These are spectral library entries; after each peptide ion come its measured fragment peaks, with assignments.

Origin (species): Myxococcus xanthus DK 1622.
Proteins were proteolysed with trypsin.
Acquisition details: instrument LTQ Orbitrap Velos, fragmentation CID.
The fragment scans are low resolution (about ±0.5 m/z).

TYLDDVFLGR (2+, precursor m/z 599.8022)
(232.1 : 9) <y2+>
(237.1 : 36) <a2+>
(238.0 : 4)
(249.3 : 5)
(265.0 : 27) <b2+>
(272.2 : 10)
(345.2 : 12) <y3+>
(371.2 : 13)
(378.2 : 8) <b3+>
(455.3 : 9)
(456.3 : 3)
(468.1 : 11) <y8++>
(477.7 : 7)
(484.4 : 5)
(486.2 : 4)
(487.4 : 4)
(492.3 : 32) <y4+>
(493.2 : 12) <b4+>
(516.3 : 3)
(535.2 : 3)
(542.9 : 3)
(549.6 : 4)
(555.4 : 7)
(557.3 : 3)
(568.3 : 10)
(571.2 : 6)
(572.3 : 5)
(576.1 : 4)
(577.6 : 5)
(581.3 : 12)
(582.2 : 11)
(583.2 : 4)
(584.9 : 10)
(589.9 : 13)
(590.9 : 80) <precursor-H2O++>
(592.5 : 3)
(614.3 : 22)
(615.5 : 5)
(625.4 : 6)
(682.5 : 3)
(683.7 : 6)
(689.7 : 6)
(706.4 : 15) <y6+>
(707.4 : 19) <b6+>
(727.4 : 9)
(739.6 : 7)
(744.5 : 3)
(756.2 : 12)
(774.3 : 22)
(811.4 : 6)
(821.5 : 42) <y7+>
(822.6 : 7) <y7+ iso1>
(828.4 : 4)
(836.3 : 3) <b7-H2O+>
(841.5 : 3)
(854.3 : 5) <b7+>
(898.4 : 4)
(910.6 : 7)
(934.5 : 100) <y8+>
(935.5 : 32) <y8+ iso1>
(941.6 : 6)
(949.4 : 4) <b8-H2O+>
(960.6 : 3)
(967.5 : 4) <b8+>
P(correct): 0.90

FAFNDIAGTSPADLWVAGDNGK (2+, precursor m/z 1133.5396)
(488.2 : 7)
(490.4 : 22) <y5+>
(561.4 : 39) <y6+>
(562.5 : 13) <y6+ iso1>
(595.6 : 10) <b5+>
(598.4 : 8)
(632.5 : 9)
(648.5 : 11)
(660.3 : 18) <y7+>
(673.5 : 7)
(708.6 : 10) <b6+>
(717.4 : 7)
(761.6 : 11) <b7-H2O+>
(762.3 : 10)
(779.6 : 8) <b7+>
(780.5 : 9)
(846.6 : 41) <y8+>
(847.6 : 10) <y8+ iso1>
(919.7 : 10) <b9-H2O+>
(920.7 : 15) <b9-NH3+>
(937.6 : 12) <b9+>
(959.7 : 15) <y9+>
(970.8 : 10)
(978.7 : 11)
(988.6 : 9)
(1002.7 : 8)
(1006.7 : 14) <b10-H2O+>
(1007.4 : 12)
(1024.7 : 21) <b10+>
(1025.7 : 7) <b10+ iso1>
(1027.4 : 8)
(1075.9 : 11)
(1115.9 : 27)
(1117.0 : 22)
(1117.8 : 10)
(1242.9 : 100) <y12+>
(1243.7 : 35)
(1329.7 : 53) <y13+>
(1330.8 : 56) <y13+ iso1>
(1367.6 : 12)
(1402.9 : 9) <b14-H2O+>
(1404.1 : 8) <b14-H2O+ iso1>
(1421.0 : 16) <b14+>
(1431.0 : 27) <y14+>
(1431.8 : 12) <y14+ iso1>
(1470.0 : 14)
(1470.9 : 12)
(1487.9 : 77) <y15+>
(1489.0 : 42) <y15+ iso1>
(1542.0 : 12)
(1558.9 : 75) <y16+>
(1560.0 : 38) <y16+ iso1>
(1589.0 : 18) <b15-H2O+>
(1590.0 : 7)
(1607.2 : 16)
(1608.6 : 12)
(1645.2 : 16)
(1673.1 : 17)
(1688.1 : 9) <b16-H2O+>
(1688.9 : 22) <b16-NH3+>
(1705.8 : 22) <b16+>
(1777.1 : 30) <b17+>
(1778.1 : 11) <b17+ iso1>
(1788.2 : 11)
P(correct): 0.99